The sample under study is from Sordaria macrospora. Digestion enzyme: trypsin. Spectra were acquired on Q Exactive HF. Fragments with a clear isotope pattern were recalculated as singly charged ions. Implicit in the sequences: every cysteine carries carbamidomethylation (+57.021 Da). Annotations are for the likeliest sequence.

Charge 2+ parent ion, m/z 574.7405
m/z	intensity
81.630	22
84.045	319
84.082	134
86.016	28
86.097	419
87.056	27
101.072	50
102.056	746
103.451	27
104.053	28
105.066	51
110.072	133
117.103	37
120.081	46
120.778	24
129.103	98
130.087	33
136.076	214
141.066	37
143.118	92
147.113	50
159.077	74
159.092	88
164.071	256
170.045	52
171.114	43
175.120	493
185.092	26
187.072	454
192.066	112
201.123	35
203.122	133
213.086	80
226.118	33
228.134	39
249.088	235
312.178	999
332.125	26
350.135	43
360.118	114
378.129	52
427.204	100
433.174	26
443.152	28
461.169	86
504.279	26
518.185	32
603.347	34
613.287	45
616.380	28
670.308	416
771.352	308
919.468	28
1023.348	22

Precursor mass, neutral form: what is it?
Evaluating 2 × (m/z − 1.00728) gives 1147.466 Da.

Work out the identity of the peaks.
175.120 [y1 +R], 312.178 [y2 +H], 427.204 [y3 +D], 613.287 [y4 +W], 670.308 [y5 +G], 771.352 [y6 +T], 192.066 [b1 +(+27.99)-Y], 249.088 [b2 +G], 378.129 [b3 +E], 360.118 [b3-H2O], 461.169 [b4-H2O], 518.185 [b5-H2O], 164.071 [a1], 350.135 [a3], 141.066 [int(TG-H2O)], 159.077 [int(TG)], 187.072 [int(GE)], 84.045 [Imm-E-H2O], 102.056 [Imm-E], 110.072 [Imm-H], 136.076 [Imm-Y], 159.092 [Imm-W]

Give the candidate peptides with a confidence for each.
(+27.99)-YGETGWDHR
Chance of being right: 0.85
Other candidates: anything else (prob. 0.15)